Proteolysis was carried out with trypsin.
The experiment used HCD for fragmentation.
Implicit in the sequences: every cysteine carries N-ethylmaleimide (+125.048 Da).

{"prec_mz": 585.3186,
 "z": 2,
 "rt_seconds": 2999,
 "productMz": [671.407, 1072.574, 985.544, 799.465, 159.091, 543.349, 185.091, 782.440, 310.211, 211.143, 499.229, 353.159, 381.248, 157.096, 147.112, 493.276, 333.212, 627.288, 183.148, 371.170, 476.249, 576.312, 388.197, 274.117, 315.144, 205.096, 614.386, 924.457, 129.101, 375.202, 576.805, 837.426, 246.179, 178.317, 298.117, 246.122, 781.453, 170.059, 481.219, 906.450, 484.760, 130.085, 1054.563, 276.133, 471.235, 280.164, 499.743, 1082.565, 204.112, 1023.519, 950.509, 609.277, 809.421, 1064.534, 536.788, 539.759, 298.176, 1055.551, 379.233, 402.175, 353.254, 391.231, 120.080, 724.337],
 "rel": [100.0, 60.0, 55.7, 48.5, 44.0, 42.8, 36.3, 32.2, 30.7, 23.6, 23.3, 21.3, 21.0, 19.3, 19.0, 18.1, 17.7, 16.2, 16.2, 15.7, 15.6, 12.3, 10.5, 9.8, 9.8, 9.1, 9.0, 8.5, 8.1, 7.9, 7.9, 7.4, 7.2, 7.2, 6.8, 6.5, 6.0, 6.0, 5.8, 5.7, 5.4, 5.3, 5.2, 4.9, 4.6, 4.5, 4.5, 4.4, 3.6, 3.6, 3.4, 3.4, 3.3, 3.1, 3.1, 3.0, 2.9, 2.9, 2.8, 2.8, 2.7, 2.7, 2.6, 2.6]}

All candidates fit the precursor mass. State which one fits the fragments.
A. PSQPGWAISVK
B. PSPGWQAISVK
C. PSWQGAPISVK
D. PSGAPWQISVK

Answer: C

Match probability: 99%
Annotated peaks: y1-H2O 129.101; y1-NH3 130.085; y1 147.112; a2 157.096; W immonium 159.091; internal PI-CO 183.148; b2 185.091; internal PI 211.143; internal SW-CO 246.122; y2 246.179; internal SW 274.117; internal PIS-H2O 280.164; internal PIS 298.176; internal WQ 315.144; y3 333.212; b3-H2O 353.159; b3 371.170; y8-H2O++ 391.231; internal SWQ 402.175; a4 471.235; b4-H2O 481.219; y9-NH3++ 484.760; y9++ 493.276; b4 499.229; y10++ 536.788; y5 543.349; prec-H2O++ 576.312; prec-NH3++ 576.805; b6-H2O 609.277; y6 614.386; b6 627.288; y7 671.407; b7 724.337; y8-H2O 781.453; y8-NH3 782.440; y8 799.465; b8 837.426; b9-H2O 906.450; b9 924.457; y9 985.544; b10 1023.519; y10-H2O 1054.563; y10-NH3 1055.551; y10 1072.574